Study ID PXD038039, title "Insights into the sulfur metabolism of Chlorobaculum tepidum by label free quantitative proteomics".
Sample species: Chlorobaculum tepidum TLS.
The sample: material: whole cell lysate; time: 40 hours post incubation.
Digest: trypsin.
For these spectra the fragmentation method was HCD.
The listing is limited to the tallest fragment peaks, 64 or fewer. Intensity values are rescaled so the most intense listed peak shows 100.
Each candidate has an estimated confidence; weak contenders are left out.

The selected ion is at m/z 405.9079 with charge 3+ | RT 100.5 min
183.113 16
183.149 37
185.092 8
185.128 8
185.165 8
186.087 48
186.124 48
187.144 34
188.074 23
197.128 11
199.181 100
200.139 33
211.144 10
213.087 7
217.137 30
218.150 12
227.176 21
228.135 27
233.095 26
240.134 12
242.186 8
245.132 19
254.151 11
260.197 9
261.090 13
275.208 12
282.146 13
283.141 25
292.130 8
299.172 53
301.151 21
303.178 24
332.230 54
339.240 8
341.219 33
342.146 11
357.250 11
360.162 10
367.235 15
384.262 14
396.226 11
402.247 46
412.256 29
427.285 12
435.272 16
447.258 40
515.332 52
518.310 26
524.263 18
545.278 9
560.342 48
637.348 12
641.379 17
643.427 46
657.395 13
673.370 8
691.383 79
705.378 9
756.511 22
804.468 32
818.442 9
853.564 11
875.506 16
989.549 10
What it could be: {"LINAIMLDGKK": "99%"}
Molecular formula: C54H98N14O15S
Precursor mass error: -3.1 ppm
Bond coverage: 8 of 10
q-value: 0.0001
Organism: Chlorobaculum tepidum
Precursor neutral mass: 1214.702 Da
Order not shown by the fragments: none
Marked peaks:
183.113 16 unknown
183.149 37 unknown
185.092 8 unknown
185.128 8 unknown
185.165 8 unknown
186.087 48 unknown
186.124 48 unknown
187.144 34 unknown
188.074 23 unknown
197.128 11 unknown
199.181 100 a2+
200.139 33 unknown
211.144 10 unknown
213.087 7 unknown
217.137 30 unknown
218.150 12 unknown
227.176 21 b2+
228.135 27 unknown
233.095 26 unknown
240.134 12 unknown
242.186 8 unknown
245.132 19 unknown
254.151 11 unknown
260.197 9 unknown
261.090 13 unknown
275.208 12 y2+
282.146 13 unknown
283.141 25 unknown
292.130 8 unknown
299.172 53 int INA
301.151 21 int DGK
303.178 24 unknown
332.230 54 y3+
339.240 8 unknown
341.219 33 b3+
342.146 11 unknown
357.250 11 unknown
360.162 10 int MLD
367.235 15 unknown
384.262 14 a4+
396.226 11 unknown
402.247 46 unknown
412.256 29 b4+
427.285 12 unknown
435.272 16 unknown
447.258 40 y4+
515.332 52 unknown
518.310 26 unknown
524.263 18 unknown
545.278 9 unknown
560.342 48 y5+
637.348 12 unknown
641.379 17 unknown
643.427 46 unknown
657.395 13 unknown
673.370 8 y6-H2O+
691.383 79 y6+
705.378 9 unknown
756.511 22 unknown
804.468 32 y7+
818.442 9 unknown
853.564 11 unknown
875.506 16 y8+
989.549 10 y9+
Likely also present: METPIKIVAGR [z=3] - b2+ (261.090) | y3+ (303.178) | y4+ (402.247) | y5+ (515.332) | y6+ (643.427) | y7+ (756.511) | y8+ (853.564)